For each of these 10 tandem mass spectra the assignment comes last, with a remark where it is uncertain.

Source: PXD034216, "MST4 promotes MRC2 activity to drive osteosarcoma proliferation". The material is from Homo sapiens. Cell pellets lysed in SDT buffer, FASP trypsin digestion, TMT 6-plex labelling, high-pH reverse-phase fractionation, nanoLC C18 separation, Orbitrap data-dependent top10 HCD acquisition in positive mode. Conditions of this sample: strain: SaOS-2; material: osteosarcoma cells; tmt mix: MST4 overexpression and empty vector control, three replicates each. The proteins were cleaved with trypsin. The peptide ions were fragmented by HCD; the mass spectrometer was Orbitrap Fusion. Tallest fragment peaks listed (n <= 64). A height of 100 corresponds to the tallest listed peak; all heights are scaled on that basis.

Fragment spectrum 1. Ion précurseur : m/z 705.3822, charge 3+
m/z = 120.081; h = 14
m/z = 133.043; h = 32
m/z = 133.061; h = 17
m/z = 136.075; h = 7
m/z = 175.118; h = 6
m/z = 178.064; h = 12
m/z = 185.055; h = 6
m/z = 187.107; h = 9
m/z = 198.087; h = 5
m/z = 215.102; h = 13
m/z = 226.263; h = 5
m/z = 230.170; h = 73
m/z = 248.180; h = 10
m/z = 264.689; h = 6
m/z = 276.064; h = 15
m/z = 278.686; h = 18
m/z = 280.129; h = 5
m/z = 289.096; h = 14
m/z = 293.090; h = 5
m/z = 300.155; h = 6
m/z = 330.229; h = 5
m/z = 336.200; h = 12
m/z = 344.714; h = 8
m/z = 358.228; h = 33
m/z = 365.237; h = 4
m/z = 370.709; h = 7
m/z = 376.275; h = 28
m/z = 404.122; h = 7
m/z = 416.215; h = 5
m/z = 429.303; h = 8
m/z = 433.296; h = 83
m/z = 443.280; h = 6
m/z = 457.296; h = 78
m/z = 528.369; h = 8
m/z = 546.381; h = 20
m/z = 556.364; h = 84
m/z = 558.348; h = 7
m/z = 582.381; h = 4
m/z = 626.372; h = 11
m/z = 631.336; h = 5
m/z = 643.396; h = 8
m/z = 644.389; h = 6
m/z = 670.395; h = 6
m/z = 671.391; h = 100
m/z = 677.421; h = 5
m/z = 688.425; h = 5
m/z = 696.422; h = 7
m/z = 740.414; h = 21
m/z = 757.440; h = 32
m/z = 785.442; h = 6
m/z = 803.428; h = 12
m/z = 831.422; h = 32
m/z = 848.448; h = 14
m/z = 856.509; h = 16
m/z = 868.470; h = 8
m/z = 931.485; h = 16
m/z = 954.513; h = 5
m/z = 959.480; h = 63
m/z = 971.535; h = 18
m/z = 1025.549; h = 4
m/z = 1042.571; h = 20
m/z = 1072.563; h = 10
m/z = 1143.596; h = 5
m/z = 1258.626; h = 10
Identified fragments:
376.28	y(1)
433.30	y(2)
546.38	y(3)
643.40	y(4)
757.44	y(5)
856.51	y(6)
971.54	y(7)
1042.57	y(8)
358.23	b(1)
457.30	b(2)
556.36	b(3)
671.39	b(4)
831.42	b(5)
959.48	b(6)
1072.56	b(7)
1143.60	b(8)
1258.63	b(9)
626.37	y(4)-NH3
740.41	y(5)-NH3
370.71	y(5)-NH3(2+)
954.51	y(7)-NH3
1025.55	y(8)-NH3
330.23	a(1)
429.30	a(2)
528.37	a(3)
803.43	a(5)
931.49	a(6)
187.11	int. VD-CO
215.10	int. VD
276.06	int. DC[+57.0215]
289.10	int. C[+57.0215]Q
300.16	int. LAD
404.12	int. DC[+57.0215]Q
133.04	imm(C(cam))
230.17	cleaved tag
Match: [+229.1629]-QVVDC[+57.0215]QLADVNN[-17.0265]IGK[+229.1629] (prob. 0.70)

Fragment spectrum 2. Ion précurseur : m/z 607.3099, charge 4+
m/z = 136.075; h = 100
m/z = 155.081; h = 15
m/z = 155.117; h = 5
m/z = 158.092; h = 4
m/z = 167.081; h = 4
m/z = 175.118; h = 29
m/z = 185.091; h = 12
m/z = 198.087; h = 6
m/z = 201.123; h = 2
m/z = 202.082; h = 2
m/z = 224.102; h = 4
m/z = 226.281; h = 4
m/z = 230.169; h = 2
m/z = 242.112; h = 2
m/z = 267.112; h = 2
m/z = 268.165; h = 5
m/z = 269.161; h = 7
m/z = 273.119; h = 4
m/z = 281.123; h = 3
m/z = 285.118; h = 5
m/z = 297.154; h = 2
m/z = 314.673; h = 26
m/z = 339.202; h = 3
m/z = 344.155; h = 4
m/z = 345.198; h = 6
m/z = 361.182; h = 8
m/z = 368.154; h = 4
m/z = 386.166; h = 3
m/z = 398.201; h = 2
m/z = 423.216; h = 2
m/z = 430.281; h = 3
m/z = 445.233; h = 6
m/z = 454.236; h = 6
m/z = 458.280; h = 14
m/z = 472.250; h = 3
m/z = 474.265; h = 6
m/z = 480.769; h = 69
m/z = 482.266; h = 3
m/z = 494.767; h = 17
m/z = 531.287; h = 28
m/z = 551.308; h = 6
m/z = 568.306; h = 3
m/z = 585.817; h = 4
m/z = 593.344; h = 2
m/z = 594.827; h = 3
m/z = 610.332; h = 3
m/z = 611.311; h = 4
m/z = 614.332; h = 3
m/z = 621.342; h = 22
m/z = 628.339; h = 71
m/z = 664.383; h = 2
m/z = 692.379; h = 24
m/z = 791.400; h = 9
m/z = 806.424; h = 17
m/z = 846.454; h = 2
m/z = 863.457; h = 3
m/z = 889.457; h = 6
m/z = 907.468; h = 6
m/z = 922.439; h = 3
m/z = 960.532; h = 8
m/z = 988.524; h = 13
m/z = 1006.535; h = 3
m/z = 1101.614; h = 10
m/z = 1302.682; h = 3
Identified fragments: -
Match: unassigned

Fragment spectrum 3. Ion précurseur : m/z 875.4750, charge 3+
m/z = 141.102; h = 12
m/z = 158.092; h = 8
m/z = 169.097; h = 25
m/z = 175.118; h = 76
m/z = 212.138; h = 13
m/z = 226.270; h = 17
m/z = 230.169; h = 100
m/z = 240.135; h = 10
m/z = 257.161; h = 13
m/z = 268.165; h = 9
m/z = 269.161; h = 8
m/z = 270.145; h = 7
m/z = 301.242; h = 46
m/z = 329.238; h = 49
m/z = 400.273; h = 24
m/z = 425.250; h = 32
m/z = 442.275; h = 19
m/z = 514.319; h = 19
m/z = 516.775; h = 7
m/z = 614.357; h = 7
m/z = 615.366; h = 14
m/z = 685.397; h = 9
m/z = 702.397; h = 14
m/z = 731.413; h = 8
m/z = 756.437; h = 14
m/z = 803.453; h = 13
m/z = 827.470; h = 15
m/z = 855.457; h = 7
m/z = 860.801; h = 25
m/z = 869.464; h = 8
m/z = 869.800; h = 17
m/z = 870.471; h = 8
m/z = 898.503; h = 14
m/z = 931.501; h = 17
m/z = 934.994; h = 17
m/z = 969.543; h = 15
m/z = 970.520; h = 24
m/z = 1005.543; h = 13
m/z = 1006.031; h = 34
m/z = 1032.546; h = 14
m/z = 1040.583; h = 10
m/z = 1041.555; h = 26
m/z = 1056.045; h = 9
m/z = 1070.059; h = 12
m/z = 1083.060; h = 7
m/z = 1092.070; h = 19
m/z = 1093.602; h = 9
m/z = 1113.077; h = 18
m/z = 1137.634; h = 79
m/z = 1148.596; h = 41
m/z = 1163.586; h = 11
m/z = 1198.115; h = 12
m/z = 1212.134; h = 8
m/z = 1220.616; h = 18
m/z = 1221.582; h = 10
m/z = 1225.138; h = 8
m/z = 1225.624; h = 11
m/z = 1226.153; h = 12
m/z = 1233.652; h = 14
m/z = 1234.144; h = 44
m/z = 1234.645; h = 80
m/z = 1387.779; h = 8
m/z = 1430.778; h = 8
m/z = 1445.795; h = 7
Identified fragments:
175.12	y(1)
442.28	y(4)
614.36	y(6)
685.40	y(7)
756.44	y(8)
827.47	y(9)
898.50	y(10)
969.54	y(11)
1040.58	y(12)
1137.63	y(13)
731.41	y(16)(2+)
1005.54	y(21)(2+)
1056.05	y(22)(2+)
1113.08	y(23)(2+)
1148.60	y(24)(2+)
329.24	b(1)
400.27	b(2)
514.32	b(3)
615.37	b(4)
702.40	b(5)
803.45	b(6)
931.50	b(7)
1032.55	b(8)
1163.59	b(9)
1220.62	b(10)
934.99	b(17)(2+)
970.52	b(18)(2+)
1006.03	b(19)(2+)
1041.56	b(20)(2+)
1092.07	b(21)(2+)
158.09	y(1)-NH3
257.16	y(2)-NH3
425.25	y(4)-NH3
1387.78	y(15)-NH3
855.46	b(15)-NH3(2+)
1083.06	b(21)-H2O(2+)
301.24	a(1)
869.46	parent-H2O(3+)
869.80	parent-NH3(3+)
141.10	int. PA-CO
169.10	int. PA
240.14	int. PAA
268.17	int. PAV
270.15	int. ATP
230.17	cleaved tag
Match: [+229.1629]-VANTSTQTMGPR[+14.0157]PAAAAAAATPAVR (prob. 0.90)
Cleavages seen: 21 of 24

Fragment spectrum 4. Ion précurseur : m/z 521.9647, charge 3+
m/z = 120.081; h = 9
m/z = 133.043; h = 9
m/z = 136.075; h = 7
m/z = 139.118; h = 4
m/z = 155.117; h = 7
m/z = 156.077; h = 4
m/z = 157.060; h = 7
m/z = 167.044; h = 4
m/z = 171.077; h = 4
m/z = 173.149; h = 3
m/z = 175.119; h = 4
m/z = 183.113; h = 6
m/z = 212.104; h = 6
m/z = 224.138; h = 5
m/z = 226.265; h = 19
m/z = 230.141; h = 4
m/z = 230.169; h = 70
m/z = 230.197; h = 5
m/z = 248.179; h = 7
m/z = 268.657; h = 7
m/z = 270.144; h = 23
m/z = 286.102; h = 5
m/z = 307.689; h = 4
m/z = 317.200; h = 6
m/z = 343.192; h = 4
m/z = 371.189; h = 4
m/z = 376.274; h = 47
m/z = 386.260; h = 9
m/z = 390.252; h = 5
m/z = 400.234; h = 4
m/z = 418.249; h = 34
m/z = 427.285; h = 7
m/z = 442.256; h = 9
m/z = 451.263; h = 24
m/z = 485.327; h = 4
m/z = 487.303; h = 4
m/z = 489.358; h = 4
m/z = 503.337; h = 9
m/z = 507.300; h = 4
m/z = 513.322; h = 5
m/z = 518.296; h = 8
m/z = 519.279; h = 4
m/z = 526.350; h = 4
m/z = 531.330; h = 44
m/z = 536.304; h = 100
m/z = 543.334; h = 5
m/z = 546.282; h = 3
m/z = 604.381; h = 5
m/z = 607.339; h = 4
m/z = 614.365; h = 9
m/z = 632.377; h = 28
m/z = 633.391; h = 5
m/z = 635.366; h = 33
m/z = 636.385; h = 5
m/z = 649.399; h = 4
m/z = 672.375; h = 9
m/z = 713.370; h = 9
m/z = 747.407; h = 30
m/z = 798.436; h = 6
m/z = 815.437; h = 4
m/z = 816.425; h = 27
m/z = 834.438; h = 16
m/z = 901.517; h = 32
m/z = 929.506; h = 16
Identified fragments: -
Match: none found

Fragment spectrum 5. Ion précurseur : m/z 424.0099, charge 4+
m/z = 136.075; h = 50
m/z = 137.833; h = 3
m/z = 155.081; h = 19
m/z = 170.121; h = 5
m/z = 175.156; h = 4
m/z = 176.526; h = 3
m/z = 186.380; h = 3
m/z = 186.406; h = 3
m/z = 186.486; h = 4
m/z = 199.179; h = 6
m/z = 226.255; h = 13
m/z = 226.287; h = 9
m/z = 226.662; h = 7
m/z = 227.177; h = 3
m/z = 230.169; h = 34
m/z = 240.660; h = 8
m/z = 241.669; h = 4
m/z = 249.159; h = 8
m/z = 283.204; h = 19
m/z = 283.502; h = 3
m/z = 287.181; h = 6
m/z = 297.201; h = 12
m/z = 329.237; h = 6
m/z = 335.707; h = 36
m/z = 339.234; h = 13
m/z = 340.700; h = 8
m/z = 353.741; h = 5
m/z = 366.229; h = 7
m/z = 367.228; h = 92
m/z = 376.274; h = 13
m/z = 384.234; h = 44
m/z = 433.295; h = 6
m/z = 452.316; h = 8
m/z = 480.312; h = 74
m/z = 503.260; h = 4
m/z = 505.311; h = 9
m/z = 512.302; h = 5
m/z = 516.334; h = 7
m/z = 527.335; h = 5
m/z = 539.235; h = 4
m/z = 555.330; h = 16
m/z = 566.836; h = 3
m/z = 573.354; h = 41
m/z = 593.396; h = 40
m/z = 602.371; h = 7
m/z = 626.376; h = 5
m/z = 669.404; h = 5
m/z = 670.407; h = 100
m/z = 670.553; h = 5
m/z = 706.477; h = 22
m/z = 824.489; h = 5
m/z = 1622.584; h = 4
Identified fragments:
376.27	y(1)
433.30	y(2)
516.33	y(3)
573.35	y(4)
287.18	y(4)(2+)
670.41	y(5)
335.71	y(5)(2+)
384.23	y(6)(2+)
367.23	b(1)
480.31	b(2)
240.66	b(2)(2+)
593.40	b(3)
297.20	b(3)(2+)
706.48	b(4)
353.74	b(4)(2+)
339.23	a(1)
452.32	a(2)
155.08	int. GP
199.18	int. IL-CO
227.18	int. IL
136.08	imm(Y)
230.17	cleaved tag
Match: [+229.1629]-HILLYGPPGT[-18.0106]GK[+229.1629] (prob. 0.45) or [+229.1629]-HLLLYGPPGT[-18.0106]GK[+229.1629] (prob. 0.45)

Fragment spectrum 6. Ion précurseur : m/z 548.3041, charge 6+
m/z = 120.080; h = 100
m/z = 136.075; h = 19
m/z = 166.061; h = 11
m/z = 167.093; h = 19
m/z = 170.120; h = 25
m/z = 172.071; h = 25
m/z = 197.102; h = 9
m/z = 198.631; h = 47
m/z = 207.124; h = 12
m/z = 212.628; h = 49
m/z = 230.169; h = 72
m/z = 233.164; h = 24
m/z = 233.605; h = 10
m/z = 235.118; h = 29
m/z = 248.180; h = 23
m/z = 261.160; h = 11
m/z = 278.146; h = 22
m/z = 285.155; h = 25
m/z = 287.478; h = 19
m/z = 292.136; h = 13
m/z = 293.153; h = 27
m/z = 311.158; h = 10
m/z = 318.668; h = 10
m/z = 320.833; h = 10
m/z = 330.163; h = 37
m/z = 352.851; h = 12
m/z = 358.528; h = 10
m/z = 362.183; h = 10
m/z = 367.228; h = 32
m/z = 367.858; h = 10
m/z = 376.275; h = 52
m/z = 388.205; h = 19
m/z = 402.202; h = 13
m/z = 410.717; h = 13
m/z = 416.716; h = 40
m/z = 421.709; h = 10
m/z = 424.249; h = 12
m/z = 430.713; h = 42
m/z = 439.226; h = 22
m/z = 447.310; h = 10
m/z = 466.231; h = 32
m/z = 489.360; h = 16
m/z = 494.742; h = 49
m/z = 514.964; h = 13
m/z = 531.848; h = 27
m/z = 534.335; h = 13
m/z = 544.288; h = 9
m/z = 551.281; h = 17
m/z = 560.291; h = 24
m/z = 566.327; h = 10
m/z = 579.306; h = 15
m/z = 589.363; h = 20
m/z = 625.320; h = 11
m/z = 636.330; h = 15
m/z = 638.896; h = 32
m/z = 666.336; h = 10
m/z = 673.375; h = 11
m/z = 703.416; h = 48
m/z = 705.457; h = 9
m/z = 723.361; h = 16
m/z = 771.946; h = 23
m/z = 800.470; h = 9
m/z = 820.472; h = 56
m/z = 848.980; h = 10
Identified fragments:
376.28	y(1)
489.36	y(2)
531.85	y(5)(2+)
589.36	y(6)(2+)
638.90	y(7)(2+)
703.42	y(8)(2+)
771.95	y(9)(2+)
514.96	y(9)(3+)
820.47	y(10)(2+)
424.25	b(1)
212.63	b(1)(2+)
636.33	b(3)
318.67	b(3)(2+)
723.36	b(4)
362.18	b(4)(2+)
430.71	b(5)(2+)
287.48	b(5)(3+)
494.74	b(6)(2+)
330.16	b(6)(3+)
551.28	b(7)(2+)
367.86	b(7)(3+)
421.71	b(5)-H2O(2+)
172.07	int. GN
207.12	int. PH-CO
233.16	int. LF-CO
235.12	int. PH
261.16	int. LF
285.16	int. IGN
120.08	imm(F)
230.17	cleaved tag
Match: [+229.1629]-H[+57.0215]PDSHQLFIGNLPHEVDK[+229.1629]SELK[+229.1629] (prob. 0.85)
Cleavages seen: 14 of 21

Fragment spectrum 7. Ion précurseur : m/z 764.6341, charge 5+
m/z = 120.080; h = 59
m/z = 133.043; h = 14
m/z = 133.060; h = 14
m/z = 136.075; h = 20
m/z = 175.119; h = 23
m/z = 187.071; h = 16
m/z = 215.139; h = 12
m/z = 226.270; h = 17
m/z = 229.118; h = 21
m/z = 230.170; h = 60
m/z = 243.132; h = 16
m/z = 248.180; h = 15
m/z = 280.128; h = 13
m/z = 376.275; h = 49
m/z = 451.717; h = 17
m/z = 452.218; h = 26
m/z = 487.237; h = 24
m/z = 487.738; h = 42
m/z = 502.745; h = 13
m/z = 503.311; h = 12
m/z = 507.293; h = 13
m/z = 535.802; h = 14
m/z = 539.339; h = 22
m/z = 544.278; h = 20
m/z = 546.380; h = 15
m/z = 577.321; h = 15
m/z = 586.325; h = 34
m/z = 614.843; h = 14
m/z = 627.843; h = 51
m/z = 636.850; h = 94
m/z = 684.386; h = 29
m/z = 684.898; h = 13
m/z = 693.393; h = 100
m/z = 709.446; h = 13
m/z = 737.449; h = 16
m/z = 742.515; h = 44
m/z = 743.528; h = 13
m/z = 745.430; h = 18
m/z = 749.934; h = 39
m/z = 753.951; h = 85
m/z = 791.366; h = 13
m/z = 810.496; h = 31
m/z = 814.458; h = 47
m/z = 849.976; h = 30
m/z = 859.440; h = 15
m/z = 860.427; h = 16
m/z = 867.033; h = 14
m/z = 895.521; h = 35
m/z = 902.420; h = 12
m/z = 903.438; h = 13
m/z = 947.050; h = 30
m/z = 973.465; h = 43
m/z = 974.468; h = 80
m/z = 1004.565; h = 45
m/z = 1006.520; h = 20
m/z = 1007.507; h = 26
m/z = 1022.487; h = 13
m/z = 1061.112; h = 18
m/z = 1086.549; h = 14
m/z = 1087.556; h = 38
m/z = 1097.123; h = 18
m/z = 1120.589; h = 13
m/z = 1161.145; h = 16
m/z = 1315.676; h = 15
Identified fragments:
175.12	y(1)
742.52	y(4)
753.95	y(11)(2+)
810.50	y(12)(2+)
867.03	y(13)(2+)
947.05	y(14)(2+)
1004.57	y(15)(2+)
1061.11	y(16)(2+)
1161.15	y(18)(2+)
507.29	b(6)(2+)
535.80	b(7)(2+)
586.33	b(8)(2+)
636.85	b(9)(2+)
693.39	b(10)(2+)
749.93	b(11)(2+)
814.46	b(12)(2+)
849.98	b(13)(2+)
745.43	y(11)-NH3(2+)
577.32	b(8)-H2O(2+)
627.84	b(9)-H2O(2+)
684.39	b(10)-H2O(2+)
215.14	int. TL
229.12	int. LD
243.13	int. LE
133.04	imm(C(cam))
230.17	cleaved tag
Match: [+229.1629]-K[+229.1629]DGNAS[-18.0106]GTTLLEALDC[+57.0215]ILPPTRPTDK[+229.1629]PLR (prob. 0.55) or [+229.1629]-K[+229.1629]D[-18.0106]GNASGTTLLEALDC[+57.0215]ILPPTRPTDK[+229.1629]PLR (prob. 0.25)

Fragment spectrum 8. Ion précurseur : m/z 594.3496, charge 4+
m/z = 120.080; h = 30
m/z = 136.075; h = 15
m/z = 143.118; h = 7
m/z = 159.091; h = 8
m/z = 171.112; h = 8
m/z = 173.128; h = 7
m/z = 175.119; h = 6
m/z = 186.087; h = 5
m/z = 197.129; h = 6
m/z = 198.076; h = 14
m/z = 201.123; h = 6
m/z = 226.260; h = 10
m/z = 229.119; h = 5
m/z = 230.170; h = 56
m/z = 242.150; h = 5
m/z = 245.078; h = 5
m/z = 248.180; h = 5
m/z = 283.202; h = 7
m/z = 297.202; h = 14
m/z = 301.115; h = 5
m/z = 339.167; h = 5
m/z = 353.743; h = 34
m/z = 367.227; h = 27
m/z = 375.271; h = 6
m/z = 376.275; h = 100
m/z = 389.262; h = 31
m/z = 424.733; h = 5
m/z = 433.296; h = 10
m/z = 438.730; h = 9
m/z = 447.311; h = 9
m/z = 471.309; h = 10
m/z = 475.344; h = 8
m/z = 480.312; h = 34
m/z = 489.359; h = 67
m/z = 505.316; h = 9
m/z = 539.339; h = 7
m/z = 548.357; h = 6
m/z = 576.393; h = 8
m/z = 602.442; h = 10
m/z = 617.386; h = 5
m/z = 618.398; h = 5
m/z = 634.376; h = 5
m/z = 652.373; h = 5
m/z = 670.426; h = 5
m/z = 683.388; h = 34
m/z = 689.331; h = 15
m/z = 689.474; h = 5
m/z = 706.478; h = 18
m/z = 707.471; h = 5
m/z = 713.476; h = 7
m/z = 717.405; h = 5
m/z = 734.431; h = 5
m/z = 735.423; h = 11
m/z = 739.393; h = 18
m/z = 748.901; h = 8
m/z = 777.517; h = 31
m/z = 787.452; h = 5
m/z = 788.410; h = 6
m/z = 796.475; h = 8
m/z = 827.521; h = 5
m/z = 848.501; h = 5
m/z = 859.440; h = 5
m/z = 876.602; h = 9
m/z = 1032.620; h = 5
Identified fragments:
376.28	y(1)
489.36	y(2)
602.44	y(3)
827.52	y(5)
367.23	b(1)
480.31	b(2)
297.20	b(3)(2+)
706.48	b(4)
353.74	b(4)(2+)
777.52	b(5)
389.26	b(5)(2+)
713.48	y(4)-NH3
143.12	int. AV-CO
171.11	int. AV
186.09	int. AN
242.15	int. QL
245.08	int. DE
301.12	int. AND
339.17	int. LN[-17.0265]Q
230.17	cleaved tag
Match: [+229.1629]-HILLAVANDEELN[-17.0265]QLLK[+229.1629] (prob. 0.30) or [+229.1629]-HILLAVAN[-17.0265]DEELNQLLK[+229.1629] (prob. 0.25) or [+229.1629]-HILLAVANDEELNQ[-17.0265]LLK[+229.1629] (prob. 0.15)

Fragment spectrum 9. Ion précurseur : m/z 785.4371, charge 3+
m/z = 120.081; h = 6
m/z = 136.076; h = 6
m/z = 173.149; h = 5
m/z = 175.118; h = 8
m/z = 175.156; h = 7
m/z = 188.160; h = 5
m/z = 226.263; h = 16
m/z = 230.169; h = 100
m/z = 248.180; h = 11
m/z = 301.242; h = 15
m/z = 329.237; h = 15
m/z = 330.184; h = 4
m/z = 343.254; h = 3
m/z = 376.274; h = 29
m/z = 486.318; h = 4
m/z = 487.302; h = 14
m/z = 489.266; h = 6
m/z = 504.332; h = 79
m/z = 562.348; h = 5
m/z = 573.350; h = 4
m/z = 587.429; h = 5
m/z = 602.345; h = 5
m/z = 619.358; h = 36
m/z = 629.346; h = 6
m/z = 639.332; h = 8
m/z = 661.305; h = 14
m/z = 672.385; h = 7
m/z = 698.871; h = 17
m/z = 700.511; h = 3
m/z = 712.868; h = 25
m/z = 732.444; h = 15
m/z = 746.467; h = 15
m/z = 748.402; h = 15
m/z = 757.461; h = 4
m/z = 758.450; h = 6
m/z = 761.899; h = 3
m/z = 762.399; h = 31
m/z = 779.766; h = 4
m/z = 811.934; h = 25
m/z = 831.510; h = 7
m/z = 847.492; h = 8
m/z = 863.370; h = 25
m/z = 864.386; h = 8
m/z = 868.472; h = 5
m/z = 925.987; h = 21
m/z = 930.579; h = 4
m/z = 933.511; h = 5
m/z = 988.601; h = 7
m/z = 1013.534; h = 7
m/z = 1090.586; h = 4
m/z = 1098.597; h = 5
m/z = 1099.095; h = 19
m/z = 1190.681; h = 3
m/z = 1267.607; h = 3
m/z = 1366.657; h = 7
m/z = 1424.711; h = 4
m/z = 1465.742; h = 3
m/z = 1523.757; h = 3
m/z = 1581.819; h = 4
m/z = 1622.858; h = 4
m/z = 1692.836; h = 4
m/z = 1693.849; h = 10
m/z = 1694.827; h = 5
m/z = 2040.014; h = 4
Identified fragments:
376.27	y(1)
504.33	y(2)
619.36	y(3)
732.44	y(4)
831.51	y(5)
930.58	y(6)
746.47	y(9)(2+)
847.49	y(11)(2+)
933.51	y(13)(2+)
1013.53	y(14)(2+)
329.24	b(1)
489.27	b(2)
661.31	b(4)
863.37	b(6)
639.33	b(8)(2+)
1424.71	b(9)
712.87	b(9)(2+)
762.40	b(10)(2+)
1622.86	b(11)
811.93	b(11)(2+)
868.47	b(12)(2+)
925.99	b(13)(2+)
486.32	y(2)-H2O
487.30	y(2)-NH3
301.24	a(1)
779.77	parent-NH3(3+)
120.08	imm(F)
230.17	cleaved tag
Match: [+229.1629]-VC[+57.0215]GDSDK[+229.1629]GFVVIN[+0.9840]QK[+229.1629] (prob. 0.99)
Cleavages seen: 11 of 14

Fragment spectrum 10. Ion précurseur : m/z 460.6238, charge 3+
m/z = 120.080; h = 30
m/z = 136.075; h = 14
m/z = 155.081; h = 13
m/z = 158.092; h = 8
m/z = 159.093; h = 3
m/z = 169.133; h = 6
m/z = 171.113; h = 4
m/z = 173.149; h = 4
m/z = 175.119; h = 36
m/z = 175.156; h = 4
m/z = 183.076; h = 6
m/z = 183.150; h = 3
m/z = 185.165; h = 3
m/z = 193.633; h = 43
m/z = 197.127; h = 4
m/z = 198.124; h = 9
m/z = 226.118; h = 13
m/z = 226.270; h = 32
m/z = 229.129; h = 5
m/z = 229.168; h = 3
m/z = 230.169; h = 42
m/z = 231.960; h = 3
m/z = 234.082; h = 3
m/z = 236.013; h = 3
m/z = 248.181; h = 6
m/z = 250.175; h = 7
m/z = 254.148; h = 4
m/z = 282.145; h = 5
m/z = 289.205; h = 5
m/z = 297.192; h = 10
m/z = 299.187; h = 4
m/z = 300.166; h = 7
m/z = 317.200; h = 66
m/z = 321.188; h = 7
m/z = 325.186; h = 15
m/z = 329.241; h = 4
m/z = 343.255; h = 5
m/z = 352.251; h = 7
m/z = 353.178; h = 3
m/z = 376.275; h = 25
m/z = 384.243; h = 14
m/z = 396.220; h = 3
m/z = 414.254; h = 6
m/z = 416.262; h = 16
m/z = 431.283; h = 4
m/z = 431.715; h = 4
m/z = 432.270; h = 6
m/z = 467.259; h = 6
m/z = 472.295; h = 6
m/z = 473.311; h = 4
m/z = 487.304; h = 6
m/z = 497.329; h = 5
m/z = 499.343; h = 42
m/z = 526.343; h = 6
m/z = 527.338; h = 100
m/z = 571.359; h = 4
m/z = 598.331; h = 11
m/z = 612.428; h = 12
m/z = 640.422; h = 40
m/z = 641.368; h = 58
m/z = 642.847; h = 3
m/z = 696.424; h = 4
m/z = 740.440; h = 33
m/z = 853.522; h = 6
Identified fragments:
175.12	y(1)
416.26	y(4)
641.37	y(7)
321.19	y(7)(2+)
740.44	y(8)
853.52	y(9)
317.20	b(1)
414.25	b(2)
527.34	b(3)
640.42	b(4)
158.09	y(1)-NH3
229.13	y(2)-NH3
300.17	y(3)-NH3
289.21	a(1)
499.34	a(3)
612.43	a(4)
155.08	int. AT[-18.0106]
171.11	int. VA
226.12	int. AT[-18.0106]A
254.15	int. VAT[-18.0106]
325.19	int. VAT[-18.0106]A
230.17	cleaved tag
Match: [+229.1629]-SPILVAT[-18.0106]AVAAR (prob. 0.85)
Cleavages seen: 7 of 11